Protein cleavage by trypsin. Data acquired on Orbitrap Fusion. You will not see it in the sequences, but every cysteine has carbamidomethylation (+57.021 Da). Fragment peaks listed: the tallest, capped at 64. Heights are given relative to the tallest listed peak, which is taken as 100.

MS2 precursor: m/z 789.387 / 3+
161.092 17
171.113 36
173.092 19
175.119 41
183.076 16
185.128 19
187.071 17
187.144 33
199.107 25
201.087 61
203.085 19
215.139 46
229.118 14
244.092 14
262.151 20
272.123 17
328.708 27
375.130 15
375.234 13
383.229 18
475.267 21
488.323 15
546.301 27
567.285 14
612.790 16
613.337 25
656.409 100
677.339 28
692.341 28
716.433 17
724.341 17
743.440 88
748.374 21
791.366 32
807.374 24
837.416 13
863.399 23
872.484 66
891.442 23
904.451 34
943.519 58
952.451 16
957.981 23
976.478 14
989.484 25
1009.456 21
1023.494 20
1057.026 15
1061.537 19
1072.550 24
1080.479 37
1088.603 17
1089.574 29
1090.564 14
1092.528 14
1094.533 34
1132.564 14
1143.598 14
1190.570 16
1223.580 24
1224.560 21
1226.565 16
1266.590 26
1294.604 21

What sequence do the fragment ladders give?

The precursor m/z of 789.387 at charge 3+ translates to a neutral mass of 2365.139 Da.

y ladder as read from the C-terminus, with water plus a proton (19.018) as the base:
y1 175.119: +156.101 = R
y2 262.151: +87.032 = S
y3 375.234: +113.083 = L/I
y4 488.323: +113.089 = L/I
y6 656.409: +168.086 = tentatively A + P, order unknown
y7 743.440: +87.031 = S
y8 872.484: +129.044 = E
y9 943.519: +71.035 = A
y10 1072.550: +129.031 = E
y11 1143.598: +71.048 = A
The last y ion falls 1222.55 short of MH+, which corresponds to a gap that this step does not resolve

b ions: N-terminus first, starting mass one proton (1.007):
b? 375.130: +374.123 = a gap that this step does not resolve
b? 724.341: +349.211 = a gap that this step does not resolve
b? 837.416: +113.075 = L/I
b? 952.451: +115.035 = D
b? 1023.494: +71.043 = A
b? 1094.533: +71.039 = A
b? 1223.580: +129.047 = E
b? 1294.604: +71.024 = A

These steps get as far as <374.123><349.211>LDAAEAEAES<168.086>LLSR, leaving the gaps open. Each L may be isoleucine.

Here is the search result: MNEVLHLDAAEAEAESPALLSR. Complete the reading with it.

MNE accounts for the 374.123 gap (calc. 374.126).
VLH accounts for the 349.211 gap (calc. 349.211).
PA accounts for the 168.086 gap (calc. 168.090).
Total: 2365.158 Da calculated, 2365.139 Da from the precursor.

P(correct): 90%
Matched peaks: 656.409 is y6; 743.440 is y7; 872.484 is y8; 943.519 is y9; 175.119 is y1; 1094.533 is b10; 328.708 is y6 2+; 1072.550 is y10; 1223.580 is b11; 1294.604 is b12; 1023.494 is b9; 262.151 is y2; 724.341 is b6; 272.123 is int. AAE; 952.451 is b8; 375.130 is b3; 488.323 is y4; 1143.598 is y11; 837.416 is b7; 375.234 is y3